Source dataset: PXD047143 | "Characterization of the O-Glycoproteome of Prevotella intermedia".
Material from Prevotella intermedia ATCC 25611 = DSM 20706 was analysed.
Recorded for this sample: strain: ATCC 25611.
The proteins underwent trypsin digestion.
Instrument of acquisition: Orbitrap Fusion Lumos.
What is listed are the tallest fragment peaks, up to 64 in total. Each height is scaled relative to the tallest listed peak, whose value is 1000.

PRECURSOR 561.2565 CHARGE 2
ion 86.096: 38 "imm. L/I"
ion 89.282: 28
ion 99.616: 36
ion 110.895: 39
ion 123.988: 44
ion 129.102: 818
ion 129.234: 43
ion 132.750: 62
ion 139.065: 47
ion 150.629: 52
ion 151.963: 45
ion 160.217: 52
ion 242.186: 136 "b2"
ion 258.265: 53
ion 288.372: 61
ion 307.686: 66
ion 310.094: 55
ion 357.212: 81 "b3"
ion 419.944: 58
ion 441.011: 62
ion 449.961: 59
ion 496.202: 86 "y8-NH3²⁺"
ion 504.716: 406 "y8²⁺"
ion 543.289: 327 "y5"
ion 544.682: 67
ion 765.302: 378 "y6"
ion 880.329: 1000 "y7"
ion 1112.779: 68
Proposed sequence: LKDC[Cysteinyl]PSSPR
Assignment confidence: very likely
Other candidates: none in contention
Modified residues: cysteinylation on C4; Calculated mass: 1120.5005 Da; Mass error: -1.8 ppm; Matched intensity: 57%; Backbone bonds with an ion: 4 of 8; Taxon: Prevotella intermedia; Neutral mass: 1120.498 Da; Stretches of unproven order: P5-R9